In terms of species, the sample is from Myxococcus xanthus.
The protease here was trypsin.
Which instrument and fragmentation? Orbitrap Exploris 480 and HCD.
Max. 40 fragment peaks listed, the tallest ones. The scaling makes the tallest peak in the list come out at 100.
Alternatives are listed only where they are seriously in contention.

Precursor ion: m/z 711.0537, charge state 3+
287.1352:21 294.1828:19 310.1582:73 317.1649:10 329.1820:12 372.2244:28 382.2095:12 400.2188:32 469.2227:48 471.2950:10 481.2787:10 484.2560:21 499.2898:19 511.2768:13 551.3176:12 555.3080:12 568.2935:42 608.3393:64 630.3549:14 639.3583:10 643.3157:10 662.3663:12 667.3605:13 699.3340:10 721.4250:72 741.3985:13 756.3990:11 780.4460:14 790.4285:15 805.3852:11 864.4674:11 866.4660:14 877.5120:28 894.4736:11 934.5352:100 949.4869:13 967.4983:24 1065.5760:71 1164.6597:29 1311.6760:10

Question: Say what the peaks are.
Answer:
- y2+, 294.1828
- y5+, 551.3176
- y6+, 608.3393
- y7+, 721.4250
- y9+, 877.5120
- y10+, 934.5352
- y11+, 1065.5760
- y12+, 1164.6597
- y16++, 866.4660
- b4+, 287.1352
- b5+, 400.2188
- b6+, 499.2898
- b9+, 967.4983
- b9++, 484.2560
- b5-H2O+, 382.2095
- b6-H2O+, 481.2787
- b9-H2O+, 949.4869
- a5+, 372.2244
- a6+, 471.2950
- internal-TGGI, 329.1820
- internal-GGK[+226.0776], 469.2227
- internal-VGGK[+226.0776], 568.2935

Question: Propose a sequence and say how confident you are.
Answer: ATGGIVGGK[+226.0776]VMGGVLGGTVFK - good

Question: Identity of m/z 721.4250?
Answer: m/z 721.4250 is y7+: the last 7 residues (LGGTVFK), charge 1+.

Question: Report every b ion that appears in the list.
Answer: b4, b5, b6 and b9.

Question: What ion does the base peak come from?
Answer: m/z 934.5352 is due to y10+, that is, the last 10 residues (GGVLGGTVFK), charge 1+.

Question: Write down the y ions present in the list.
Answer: y2, y5, y6, y7, y9, y10, y11, y12 and y16.